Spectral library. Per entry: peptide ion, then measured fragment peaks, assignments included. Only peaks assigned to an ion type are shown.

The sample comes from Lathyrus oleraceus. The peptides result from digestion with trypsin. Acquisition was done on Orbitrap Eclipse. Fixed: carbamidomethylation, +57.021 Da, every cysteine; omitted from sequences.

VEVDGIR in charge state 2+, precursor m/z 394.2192
688.362 = 43 "y6"
671.341 = 1 "y6-NH3"
670.352 = 9 "y6-H2O"
559.320 = 77 "y5"
542.293 = 3 "y5-NH3"
541.312 = 1 "y5-H2O"
460.252 = 32 "y4"
443.225 = 7 "y4-NH3"
442.240 = 1 "y4-H2O"
401.167 = 1 "internal EVDG"
385.209 = 2 "internal VDGI"
345.225 = 100 "y3"
328.198 = 7 "y3-NH3"
288.204 = 2 "y2"
286.140 = 2 "internal DGI"
272.124 = 6 "internal VDG"
271.177 = 2 "y2-NH3"
229.118 = 31 "b2"
211.108 = 3 "b2-H2O"
201.123 = 75 "a2"
175.119 = 29 "y1"
171.113 = 2 "internal GI"
158.092 = 8 "y1-NH3"
143.118 = 7 "internal GI-CO"
102.055 = 11 "E immonium"
86.096 = 13 "L/I immonium"
84.044 = 9 "E-H2O immonium"
72.081 = 81 "V immonium"
Certainty: 99%

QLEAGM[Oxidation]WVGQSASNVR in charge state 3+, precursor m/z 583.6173
917.484 = 7 "y9"
832.369 = 8 "b7"
818.414 = 100 "y8"
814.357 = 7 "b7-H2O"
801.392 = 13 "y8-NH3"
800.403 = 7 "y8-H2O"
768.367 = 5 "b7-CH4SO"
761.391 = 13 "y7"
646.290 = 14 "b6"
633.333 = 37 "y6"
629.267 = 9 "b6-NH3"
628.279 = 15 "b6-H2O"
546.300 = 15 "y5"
499.253 = 4 "b5"
482.225 = 7 "b5-NH3"
481.246 = 4 "b5-H2O"
475.264 = 13 "y4"
388.231 = 4 "y3"
372.194 = 5 "y7-H2O^2"
354.169 = 5 "b3-NH3"
242.150 = 5 "b2"
214.155 = 5 "a2"
201.087 = 5 "internal EA"
186.087 = 3 "internal GQ"
175.119 = 17 "y1"
159.091 = 34 "W immonium"
129.066 = 4 "internal AG"
Certainty: 99%

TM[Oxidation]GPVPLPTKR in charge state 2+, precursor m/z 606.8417
964.595 = 70 "y9"
947.571 = 3 "y9-NH3"
907.574 = 22 "y8"
810.521 = 5 "y7"
711.452 = 100 "y6"
694.423 = 2 "y6-NH3"
614.404 = 2 "y5"
597.833 = 4 "precursor-H2O^2"
574.843 = 16 "precursor-CH4SO^2"
556.316 = 6 "y10^2"
524.321 = 3 "y10-CH4SO^2"
502.233 = 5 "b5"
501.314 = 17 "y4"
484.290 = 3 "y4-NH3"
484.221 = 5 "b5-H2O"
482.801 = 14 "y9^2"
474.240 = 6 "a5"
438.238 = 2 "b5-CH4SO"
356.229 = 8 "y6^2"
327.202 = 3 "internal PTK"
306.111 = 7 "b3"
303.211 = 2 "y2"
254.150 = 3 "internal GPV"
249.090 = 15 "b2"
242.113 = 2 "b3-CH4SO"
185.091 = 7 "b2-CH4SO"
175.118 = 9 "y1"
155.081 = 5 "internal GP"
127.086 = 6 "internal GP-CO"
86.096 = 3 "L/I immonium"
Certainty: 99%